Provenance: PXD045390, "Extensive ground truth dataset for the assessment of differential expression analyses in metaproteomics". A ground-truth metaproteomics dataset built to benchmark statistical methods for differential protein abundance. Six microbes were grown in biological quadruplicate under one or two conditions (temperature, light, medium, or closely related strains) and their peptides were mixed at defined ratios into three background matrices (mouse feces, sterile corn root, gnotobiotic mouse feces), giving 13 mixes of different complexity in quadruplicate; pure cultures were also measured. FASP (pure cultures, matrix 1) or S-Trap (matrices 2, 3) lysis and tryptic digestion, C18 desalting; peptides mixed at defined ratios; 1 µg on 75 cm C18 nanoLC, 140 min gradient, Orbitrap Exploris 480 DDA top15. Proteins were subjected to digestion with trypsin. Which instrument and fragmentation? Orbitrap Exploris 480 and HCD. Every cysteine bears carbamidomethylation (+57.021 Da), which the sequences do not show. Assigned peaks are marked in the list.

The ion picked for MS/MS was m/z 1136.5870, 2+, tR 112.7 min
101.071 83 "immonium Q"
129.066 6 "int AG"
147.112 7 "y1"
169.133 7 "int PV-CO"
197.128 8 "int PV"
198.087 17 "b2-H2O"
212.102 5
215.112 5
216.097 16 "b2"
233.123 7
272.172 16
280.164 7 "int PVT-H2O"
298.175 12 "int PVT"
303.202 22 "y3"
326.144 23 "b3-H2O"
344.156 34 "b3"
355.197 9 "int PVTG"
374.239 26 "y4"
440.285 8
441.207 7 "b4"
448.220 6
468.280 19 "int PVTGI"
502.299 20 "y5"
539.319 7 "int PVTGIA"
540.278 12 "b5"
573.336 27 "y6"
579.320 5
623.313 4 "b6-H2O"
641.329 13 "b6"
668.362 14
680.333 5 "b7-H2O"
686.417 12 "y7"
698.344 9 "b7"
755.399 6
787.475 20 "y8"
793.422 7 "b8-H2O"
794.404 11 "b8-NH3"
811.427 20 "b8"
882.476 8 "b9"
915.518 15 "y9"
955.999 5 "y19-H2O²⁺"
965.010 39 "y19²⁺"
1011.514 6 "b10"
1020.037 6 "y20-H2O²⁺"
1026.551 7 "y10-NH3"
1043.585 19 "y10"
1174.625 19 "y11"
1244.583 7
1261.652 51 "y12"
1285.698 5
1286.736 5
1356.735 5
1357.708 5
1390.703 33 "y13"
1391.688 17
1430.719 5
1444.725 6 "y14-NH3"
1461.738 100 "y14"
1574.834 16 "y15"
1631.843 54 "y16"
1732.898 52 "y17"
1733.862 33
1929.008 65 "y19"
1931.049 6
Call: NTQPVTGIAESMQQTLAQAGVK
Certainty: very high
Calculated monoisotopic mass: 2271.1529 Da | Bond coverage: 19 of 21 | Measured neutral mass: 2271.159 Da